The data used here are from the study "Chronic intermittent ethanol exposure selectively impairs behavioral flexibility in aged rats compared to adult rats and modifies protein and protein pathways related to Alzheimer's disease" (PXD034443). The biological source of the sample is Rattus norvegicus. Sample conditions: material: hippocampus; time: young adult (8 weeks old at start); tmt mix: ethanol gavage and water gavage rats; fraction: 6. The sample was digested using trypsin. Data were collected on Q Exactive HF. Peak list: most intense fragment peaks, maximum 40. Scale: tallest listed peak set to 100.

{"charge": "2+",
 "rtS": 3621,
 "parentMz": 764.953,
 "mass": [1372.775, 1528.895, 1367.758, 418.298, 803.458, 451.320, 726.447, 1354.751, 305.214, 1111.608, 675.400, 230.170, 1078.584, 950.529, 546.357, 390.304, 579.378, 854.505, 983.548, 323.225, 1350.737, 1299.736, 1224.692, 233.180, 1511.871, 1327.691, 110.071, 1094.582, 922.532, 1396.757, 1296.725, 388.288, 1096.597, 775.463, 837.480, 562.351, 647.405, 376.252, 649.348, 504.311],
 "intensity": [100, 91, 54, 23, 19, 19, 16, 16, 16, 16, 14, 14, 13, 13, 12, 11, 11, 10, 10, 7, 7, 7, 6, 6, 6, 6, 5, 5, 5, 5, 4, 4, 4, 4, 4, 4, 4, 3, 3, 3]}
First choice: (tmtpro)-IQEQFQK(tmtpro) [99%]
Theoretical neutral mass: 1527.8906 Da | Share of listed intensity explained: 55% | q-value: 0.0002 | Neutral mass: 1527.891 Da
Assignments: 451.320 (y1 +K(tmtpro)); 579.378 (y2 +Q); 726.447 (y3 +F); 854.505 (y4 +Q); 983.548 (y5 +E); 1111.608 (y6 +Q); 418.298 (b1 +(tmtpro)-I); 546.357 (b2 +Q); 675.400 (b3 +E); 803.458 (b4 +Q); 950.529 (b5 +F); 1078.584 (b6 +Q); 562.351 (y2-NH3); 837.480 (y4-NH3); 1094.582 (y6-NH3); 390.304 (a1); 647.405 (a3); 775.463 (a4); 922.532 (a5); 1528.895 (p); 305.214 (whole tag)